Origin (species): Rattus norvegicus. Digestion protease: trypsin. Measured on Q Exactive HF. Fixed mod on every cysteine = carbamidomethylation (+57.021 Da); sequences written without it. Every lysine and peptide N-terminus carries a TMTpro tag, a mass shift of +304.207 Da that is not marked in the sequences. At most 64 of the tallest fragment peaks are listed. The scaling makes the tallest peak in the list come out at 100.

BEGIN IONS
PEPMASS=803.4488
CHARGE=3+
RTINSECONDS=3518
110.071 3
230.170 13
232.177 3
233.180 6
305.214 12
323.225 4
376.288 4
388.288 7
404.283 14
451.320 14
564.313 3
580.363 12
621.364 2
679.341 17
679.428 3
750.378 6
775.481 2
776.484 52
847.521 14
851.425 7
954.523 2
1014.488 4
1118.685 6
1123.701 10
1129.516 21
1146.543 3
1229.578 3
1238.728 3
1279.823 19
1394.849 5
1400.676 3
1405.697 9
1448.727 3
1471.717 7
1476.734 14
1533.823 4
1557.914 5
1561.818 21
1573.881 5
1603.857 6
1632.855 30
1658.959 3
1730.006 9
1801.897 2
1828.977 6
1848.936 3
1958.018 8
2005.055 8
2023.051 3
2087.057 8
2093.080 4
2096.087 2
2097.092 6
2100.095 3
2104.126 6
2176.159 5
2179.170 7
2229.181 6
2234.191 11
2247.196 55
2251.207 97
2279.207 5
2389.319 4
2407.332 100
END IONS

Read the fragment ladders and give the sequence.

In neutral form, the 3+ precursor at m/z 803.4488 has a mass of 2407.325 Da.

The y series is read from the C-terminus and starts from water plus a proton (19.018):
y1 451.320: +432.302 = K(+304.21)
y2 580.363: +129.043 = E
y3 679.428: +99.065 = V
y4 776.484: +97.056 = P
y5 847.521: +71.037 = A
y6 1279.823: +432.302 = K(+304.21)
y7 1394.849: +115.026 = D
y8 1557.914: +163.065 = Y
y9 1658.959: +101.045 = T
y10 1730.006: +71.047 = A
y12 2005.055: +275.049 = a gap that could be C(+57.02) + D
Final y -> MH+: 403.28 = V with the terminal +304.21

Reading the b ions from the N-terminus, with a proton (1.007) as the start:
b1 404.283: +403.276 = V with the terminal +304.21
b2 564.313: +160.030 = C(+57.02)
b3 679.341: +115.028 = D
b4 750.378: +71.037 = A
b5 851.425: +101.047 = T
b6 1014.488: +163.063 = Y
b7 1129.516: +115.028 = D
b8 1561.818: +432.302 = K(+304.21)
b9 1632.855: +71.037 = A
b11 1828.977: +196.122 = a gap that could be P + V
b12 1958.018: +129.041 = E
The last b ion falls 432.30 short of MH+ minus water, which corresponds to K(+304.21)

So the match is VCDATYDKAPVEK, and its mass works out to 2407.324 Da.

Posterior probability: 0.99
Peak identities:
| m/z | ion |
|---|---|
| 305.214 | whole tag |
| 376.288 | a(1) |
| 404.283 | b(1) |
| 451.320 | y(1) |
| 564.313 | b(2) |
| 580.363 | y(2) |
| 679.341 | b(3) |
| 679.428 | y(3) |
| 750.378 | b(4) |
| 776.484 | y(4) |
| 847.521 | y(5) |
| 851.425 | b(5) |
| 1014.488 | b(6) |
| 1129.516 | b(7) |
| 1279.823 | y(6) |
| 1394.849 | y(7) |
| 1533.823 | a(8) |
| 1557.914 | y(8) |
| 1561.818 | b(8) |
| 1632.855 | b(9) |
| 1658.959 | y(9) |
| 1730.006 | y(10) |
| 1828.977 | b(11) |
| 1958.018 | b(12) |
| 2005.055 | y(12) |